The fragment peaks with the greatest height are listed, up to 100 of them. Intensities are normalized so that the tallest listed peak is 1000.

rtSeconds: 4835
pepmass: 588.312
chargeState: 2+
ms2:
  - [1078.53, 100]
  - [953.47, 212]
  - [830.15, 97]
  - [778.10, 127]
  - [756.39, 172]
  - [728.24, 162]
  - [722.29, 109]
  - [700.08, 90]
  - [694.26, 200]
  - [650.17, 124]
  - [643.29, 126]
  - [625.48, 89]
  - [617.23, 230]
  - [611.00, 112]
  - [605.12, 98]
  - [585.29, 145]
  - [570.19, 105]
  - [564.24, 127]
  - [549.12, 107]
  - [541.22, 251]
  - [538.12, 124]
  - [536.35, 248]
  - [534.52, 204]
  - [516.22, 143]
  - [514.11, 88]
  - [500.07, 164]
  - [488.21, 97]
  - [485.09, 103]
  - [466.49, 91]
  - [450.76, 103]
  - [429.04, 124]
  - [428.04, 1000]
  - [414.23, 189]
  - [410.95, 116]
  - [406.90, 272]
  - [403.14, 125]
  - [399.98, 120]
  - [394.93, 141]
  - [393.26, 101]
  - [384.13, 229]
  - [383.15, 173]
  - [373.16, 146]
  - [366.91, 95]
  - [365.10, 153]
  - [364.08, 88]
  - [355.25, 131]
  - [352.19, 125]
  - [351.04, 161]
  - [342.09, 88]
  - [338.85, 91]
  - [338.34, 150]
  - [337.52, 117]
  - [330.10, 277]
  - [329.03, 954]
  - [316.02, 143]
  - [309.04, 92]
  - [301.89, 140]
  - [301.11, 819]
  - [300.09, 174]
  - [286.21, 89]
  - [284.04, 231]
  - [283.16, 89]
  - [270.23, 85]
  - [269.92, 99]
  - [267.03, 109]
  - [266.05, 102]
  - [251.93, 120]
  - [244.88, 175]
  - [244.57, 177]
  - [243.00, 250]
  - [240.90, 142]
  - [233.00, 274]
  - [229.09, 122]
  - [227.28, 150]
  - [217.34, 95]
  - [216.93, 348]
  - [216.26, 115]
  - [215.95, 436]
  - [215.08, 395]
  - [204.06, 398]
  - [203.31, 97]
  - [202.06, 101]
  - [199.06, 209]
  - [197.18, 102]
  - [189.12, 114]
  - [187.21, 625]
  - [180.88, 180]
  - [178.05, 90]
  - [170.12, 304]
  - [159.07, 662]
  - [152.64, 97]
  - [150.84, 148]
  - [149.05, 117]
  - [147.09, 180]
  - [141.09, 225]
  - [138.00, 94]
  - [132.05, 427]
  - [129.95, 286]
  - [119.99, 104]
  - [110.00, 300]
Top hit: (carb)-GDIVLTSVDTL, 0.90
Explained intensity: 24% | Backbone bonds with an ion: 6 of 10 | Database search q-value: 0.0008
Fragment ions:
132.05 → y1
215.95 → b2
233.00 → y2
301.11 → a3
329.03 → b3
428.04 → b4
429.04 → b4 M+1
541.22 → b5
617.23 → y6-H2O

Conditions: Protease for the digest: trypsin. Peptide fragmentation: HCD. Fragment m/z values are accurate only to about 0.5.